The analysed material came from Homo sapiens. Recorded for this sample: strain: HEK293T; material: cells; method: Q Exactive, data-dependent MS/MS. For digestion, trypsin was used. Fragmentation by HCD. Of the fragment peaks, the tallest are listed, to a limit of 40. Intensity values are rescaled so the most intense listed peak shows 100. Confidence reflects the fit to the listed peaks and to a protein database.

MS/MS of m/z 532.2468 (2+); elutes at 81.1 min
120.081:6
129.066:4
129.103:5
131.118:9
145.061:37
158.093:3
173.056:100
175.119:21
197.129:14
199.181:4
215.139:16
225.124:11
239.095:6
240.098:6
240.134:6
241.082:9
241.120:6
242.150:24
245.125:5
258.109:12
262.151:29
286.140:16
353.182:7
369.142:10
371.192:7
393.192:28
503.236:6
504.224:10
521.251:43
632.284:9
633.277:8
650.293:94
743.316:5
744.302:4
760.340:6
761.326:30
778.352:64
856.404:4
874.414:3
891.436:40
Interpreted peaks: 175.119 [y1 +R] | 262.151 [y2 +S] | 393.192 [y3 +M] | 521.251 [y4 +Q] | 650.293 [y5 +E] | 778.352 [y6 +Q] | 891.436 [y7 +L] | 173.056 [b1 +(+43.01)-E] | 286.140 [b2 +L] | 158.093 [y1-NH3] | 245.125 [y2-NH3] | 503.236 [y4-H2O] | 504.224 [y4-NH3] | 632.284 [y5-H2O] | 760.340 [y6-H2O] | 761.326 [y6-NH3] | 874.414 [y7-NH3] | 145.061 [a1] | 240.098 [int. QE-H2O] | 242.150 [int. LQ] | 258.109 [int. QE] | 353.182 [int. LQE-H2O] | 371.192 [int. LQE]
Call: (+43.01)-ELQEQMSR
Confidence: very strong, 99%
Not ruled out: none in contention
PTMs: carbamylation on the N-terminus; Chemical formula: C41H70N14O17S; Mass error: +2.5 ppm; From protein: eIF5-mimic protein 2 (BZW1, Q7L1Q6); Residues: 260-267; Taxon: Homo sapiens; Precursor neutral mass: 1062.479 Da; Residues the ladder does not order: none